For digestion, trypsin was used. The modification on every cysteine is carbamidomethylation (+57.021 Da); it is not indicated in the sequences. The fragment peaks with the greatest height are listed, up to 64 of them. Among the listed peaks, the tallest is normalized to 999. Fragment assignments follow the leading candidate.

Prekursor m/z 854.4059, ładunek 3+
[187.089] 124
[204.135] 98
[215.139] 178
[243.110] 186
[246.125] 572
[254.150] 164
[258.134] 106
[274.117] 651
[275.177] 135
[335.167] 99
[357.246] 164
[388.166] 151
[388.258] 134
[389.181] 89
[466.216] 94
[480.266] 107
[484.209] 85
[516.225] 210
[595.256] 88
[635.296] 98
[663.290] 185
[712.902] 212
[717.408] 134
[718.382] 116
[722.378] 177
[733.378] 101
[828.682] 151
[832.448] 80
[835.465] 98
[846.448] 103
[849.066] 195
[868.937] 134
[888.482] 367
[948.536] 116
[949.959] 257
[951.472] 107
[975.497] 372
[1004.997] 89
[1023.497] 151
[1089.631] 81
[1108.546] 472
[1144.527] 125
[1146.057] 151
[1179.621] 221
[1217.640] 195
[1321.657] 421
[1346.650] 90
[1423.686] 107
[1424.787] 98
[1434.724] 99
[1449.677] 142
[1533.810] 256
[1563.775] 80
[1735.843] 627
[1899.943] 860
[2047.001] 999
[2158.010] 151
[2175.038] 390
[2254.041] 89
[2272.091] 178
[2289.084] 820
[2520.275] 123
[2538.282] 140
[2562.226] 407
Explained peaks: y2 (204.135) | a2 (246.125) | b2 (274.117) | y3 (335.167) | b3 (388.166) | y4 (466.216) | b4 (516.225) | y5 (595.256) | a5 (635.296) | b5 (663.290) | y17++ (949.959) | b17-NH3++ (975.497) | y18++ (1023.497) | y10 (1108.546) | y20++ (1144.527) | y12 (1321.657) | y13 (1434.724) | y14 (1533.810) | y16 (1735.843)
First choice: SWNQFYSDVLGRPTTLTEMMGK (very high)
Calculated mass: 2560.2090 Da
Cleavages seen: 13 of 21
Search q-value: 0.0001